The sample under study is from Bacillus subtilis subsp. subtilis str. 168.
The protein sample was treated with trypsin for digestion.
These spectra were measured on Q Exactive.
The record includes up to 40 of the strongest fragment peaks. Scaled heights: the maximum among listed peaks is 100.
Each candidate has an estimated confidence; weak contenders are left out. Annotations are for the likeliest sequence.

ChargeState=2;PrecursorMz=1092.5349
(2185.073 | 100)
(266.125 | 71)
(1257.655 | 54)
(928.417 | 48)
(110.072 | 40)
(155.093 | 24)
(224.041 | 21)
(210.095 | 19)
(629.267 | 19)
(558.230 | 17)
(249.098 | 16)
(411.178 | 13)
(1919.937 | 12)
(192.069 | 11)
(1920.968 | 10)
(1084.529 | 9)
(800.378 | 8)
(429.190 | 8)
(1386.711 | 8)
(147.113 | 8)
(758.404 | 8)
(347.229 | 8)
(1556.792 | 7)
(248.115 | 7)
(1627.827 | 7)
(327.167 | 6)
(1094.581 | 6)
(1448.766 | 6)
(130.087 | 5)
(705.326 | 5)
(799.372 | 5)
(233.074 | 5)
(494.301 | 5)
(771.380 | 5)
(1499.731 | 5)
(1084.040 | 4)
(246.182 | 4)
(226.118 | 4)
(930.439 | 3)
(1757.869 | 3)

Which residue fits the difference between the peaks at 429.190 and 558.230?
With a residue mass of 129.043, glutamate (E) matches the gap of 129.040.

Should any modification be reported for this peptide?
No reportable modification.

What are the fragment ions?
* 147.113 = y1 +K
* 246.182 = y2 +V
* 347.229 = y3 +T
* 494.301 = y4 +F
* 758.404 = y6 +YT
* 266.125 = b2 +HQ
* 429.190 = b3 +Y
* 558.230 = b4 +E
* 629.267 = b5 +A
* 799.372 = b7 +GL
* 928.417 = b8 +E
* 130.087 = y1-NH3
* 248.115 = b2-H2O
* 249.098 = b2-NH3
* 411.178 = b3-H2O
* 705.326 = b13-NH3 2+
* 771.380 = a7
* 226.118 = internal PQ
* 327.167 = internal PQT
* 110.072 = immonium H

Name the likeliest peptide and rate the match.
HQYEAGLEPQTTAYTFTVK - very high

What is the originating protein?
D-alanine aminotransferase (dat, O07597), residues 100 to 118.

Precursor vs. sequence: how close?
Against the calculated m/z of 1092.5340, the error is +0.8 ppm.

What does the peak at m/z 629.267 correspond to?
m/z 629.267, ion b5, the first 5 residues (HQYEA), charge 1+.

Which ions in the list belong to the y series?
y1, y2, y3, y4 and y6.